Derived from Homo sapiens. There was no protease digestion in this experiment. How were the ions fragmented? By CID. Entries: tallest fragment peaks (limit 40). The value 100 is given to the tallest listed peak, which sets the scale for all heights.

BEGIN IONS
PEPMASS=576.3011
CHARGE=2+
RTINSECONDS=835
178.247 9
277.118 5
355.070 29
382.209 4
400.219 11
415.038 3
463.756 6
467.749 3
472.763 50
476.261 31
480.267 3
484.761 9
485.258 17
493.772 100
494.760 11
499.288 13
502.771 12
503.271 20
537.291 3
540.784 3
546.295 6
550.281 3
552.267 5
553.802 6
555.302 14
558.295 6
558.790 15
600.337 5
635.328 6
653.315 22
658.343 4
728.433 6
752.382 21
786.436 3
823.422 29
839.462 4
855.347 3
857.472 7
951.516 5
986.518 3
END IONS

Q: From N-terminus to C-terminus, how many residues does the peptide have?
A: Length: 10 residues.

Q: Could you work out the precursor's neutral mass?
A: Evaluating 2 × (m/z − 1.00728) gives 1150.588 Da.

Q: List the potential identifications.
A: AEKAVTKEEF, probability 99%

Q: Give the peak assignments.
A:
m/z 277.118: y2-H2O
m/z 382.209: b4-H2O
m/z 400.219: b4
m/z 467.749: y8-NH3^2
m/z 476.261: y8^2
m/z 484.761: b9-H2O^2
m/z 499.288: b5
m/z 540.784: y9^2
m/z 552.267: y4
m/z 600.337: b6
m/z 653.315: y5
m/z 728.433: b7
m/z 752.382: y6
m/z 823.422: y7
m/z 839.462: b8-H2O
m/z 857.472: b8
m/z 951.516: y8
m/z 986.518: b9

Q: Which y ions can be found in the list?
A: y4, y5, y6, y7, y8 and y9.

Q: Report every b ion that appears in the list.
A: b4, b5, b6, b7, b8 and b9.